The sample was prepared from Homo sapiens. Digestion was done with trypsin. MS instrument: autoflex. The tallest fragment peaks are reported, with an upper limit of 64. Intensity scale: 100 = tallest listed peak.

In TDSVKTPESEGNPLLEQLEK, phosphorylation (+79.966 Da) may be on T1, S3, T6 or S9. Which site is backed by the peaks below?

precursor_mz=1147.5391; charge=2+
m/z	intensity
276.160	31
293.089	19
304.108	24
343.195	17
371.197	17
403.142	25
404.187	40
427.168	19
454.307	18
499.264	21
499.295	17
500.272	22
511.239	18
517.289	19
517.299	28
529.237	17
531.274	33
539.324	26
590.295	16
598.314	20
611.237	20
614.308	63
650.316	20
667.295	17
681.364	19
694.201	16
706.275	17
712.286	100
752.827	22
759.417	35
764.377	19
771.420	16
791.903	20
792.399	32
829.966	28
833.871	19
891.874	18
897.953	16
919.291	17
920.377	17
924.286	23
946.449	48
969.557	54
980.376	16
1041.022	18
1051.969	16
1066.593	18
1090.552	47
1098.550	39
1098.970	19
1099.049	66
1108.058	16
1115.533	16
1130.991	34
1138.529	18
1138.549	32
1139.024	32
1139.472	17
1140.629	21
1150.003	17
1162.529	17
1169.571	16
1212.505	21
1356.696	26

A modification at T6 accounts for b3 at 304.108, b5 at 531.274 and y16++ at 946.449, whereas one at S3 does not. T6 fits b6 at 712.286, y14++ at 791.903 and y12 at 1356.696; the alternative, S9, fails to. On the basis of b3 at 304.108, b5 at 531.274 and y16++ at 946.449, the site that fits is T6, not T1. Modified at T6: TDSVKT[+79.9663]PESEGNPLLEQLEK.

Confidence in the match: 98%
Explained peaks: b6 at 712.286 | precursor-H3PO4++ isotope at 1099.049 | b6-H3PO4 at 614.308 | y8 at 969.557 | y16++ at 946.449 | precursor-H3PO4++ at 1098.550 | y6 at 759.417 | b5 at 531.274 | y14++ isotope at 792.399 | precursor-NH3++ at 1139.024 | y2 at 276.160 | y4 at 517.299 | y12 at 1356.696 | internal-ESEG at 403.142 | b3 at 304.108 | y4-NH3 at 500.272 | y10 at 1140.629 | y14++ at 791.903 | y9-NH3 at 1066.593 | precursor-H2O++ at 1138.529 | y4-H2O at 499.295 | b8-H2O at 920.377